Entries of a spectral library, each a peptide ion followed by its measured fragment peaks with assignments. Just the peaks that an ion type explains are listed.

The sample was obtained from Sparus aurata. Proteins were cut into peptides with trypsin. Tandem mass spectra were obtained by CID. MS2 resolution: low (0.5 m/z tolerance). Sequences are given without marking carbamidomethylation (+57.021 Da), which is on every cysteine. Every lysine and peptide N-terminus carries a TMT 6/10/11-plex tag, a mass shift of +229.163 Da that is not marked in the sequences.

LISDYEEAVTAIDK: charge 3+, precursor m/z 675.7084
376.4[574] "y1";
377.4[71] "y1 iso1";
491.4[335] "y2";
576.1[43] "b8^2";
586.4[32] "y3-H2O";
604.4[177] "y3";
625.4[173] "b9^2";
640.5[70] "b4-H2O";
657.4[62] "y4-H2O";
658.5[84] "b4";
659.6[34] "b4 iso1";
702.3[237] "b11-H2O^2";
711.1[119] "b11^2";
767.9[1000] "b12^2";
821.4[24] "b5";
1079.4[47] "b7";
1150.4[127] "b8";
1151.5[38] "b8 iso1";
1249.5[24] "b9"
Confidence: secure, 99%

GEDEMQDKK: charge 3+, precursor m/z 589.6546
367.5[1000] "y2^2";
376.2[57] "y1";
416.3[100] "b2";
425.0[36] "y3^2";
489.1[67] "y4^2";
531.4[422] "b3";
532.3[69] "b3 iso1";
554.6[252] "y5^2";
610.0[122] "y6-H2O^2";
618.9[431] "y6^2";
660.4[108] "b4";
661.5[30] "b4 iso1";
676.8[110] "y7^2";
696.3[45] "b8^2";
733.7[35] "y2";
791.4[23] "b5";
792.3[13] "b5 iso1";
919.4[24] "b6";
920.4[13] "b6 iso1";
1034.3[368] "b7";
1035.4[145] "b7 iso1"
Confidence: secure, 99%

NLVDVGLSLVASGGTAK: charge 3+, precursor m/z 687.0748
376.2[445] "y1";
377.3[26] "y1 iso1";
447.3[99] "y2";
548.4[35] "y3";
561.9[63] "b9-H2O^2";
587.4[59] "y4-H2O";
605.5[63] "y4";
620.2[181] "b10^2";
644.4[59] "y5-H2O";
645.4[19] "y5-H2O iso1";
655.7[237] "b11^2";
662.5[51] "y5";
681.2[490] "parent-H2O^3";
699.2[109] "b12^2";
718.9[228] "b13-H2O^2";
731.6[31] "y6-H2O";
732.6[15] "y6-H2O iso1";
770.5[20] "b5";
806.8[310] "b15^2";
820.6[24] "y7";
833.5[1000] "b16-H2O^2";
842.4[429] "b16^2"
Confidence: secure, 99%

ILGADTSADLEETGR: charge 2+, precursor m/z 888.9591
333.3[100] "y3";
343.2[208] "b1";
456.4[152] "b2";
457.4[42] "b2 iso1";
462.3[129] "y4";
463.5[28] "y4 iso1";
513.4[80] "b3";
514.4[23] "b3 iso1";
556.5[56] "a4";
584.4[88] "b4";
591.3[34] "y5";
592.3[15] "y5 iso1";
699.4[893] "b5";
700.6[186] "b5 iso1";
704.4[1000] "y6";
705.4[280] "y6 iso1";
800.4[49] "b6";
801.5[24] "b6 iso1";
819.4[65] "y7";
820.5[20] "y7 iso1";
880.3[565] "parent-H2O^2";
958.5[59] "b8";
977.5[84] "y9";
978.6[25] "y9 iso1";
1055.6[24] "b9-H2O";
1073.5[618] "b9";
1074.5[280] "b9 iso1";
1078.5[740] "y10";
1079.5[370] "y10 iso1";
1193.6[97] "y11";
1194.5[45] "y11 iso1";
1264.5[80] "y12";
1265.6[34] "y12 iso1";
1315.6[152] "b11";
1316.7[91] "b11 iso1";
1321.6[423] "y13";
1322.6[145] "y13 iso1";
1434.7[346] "y14";
1435.7[253] "y14 iso1";
1444.6[141] "b12";
1445.5[84] "b12 iso1"
Confidence: secure, 99%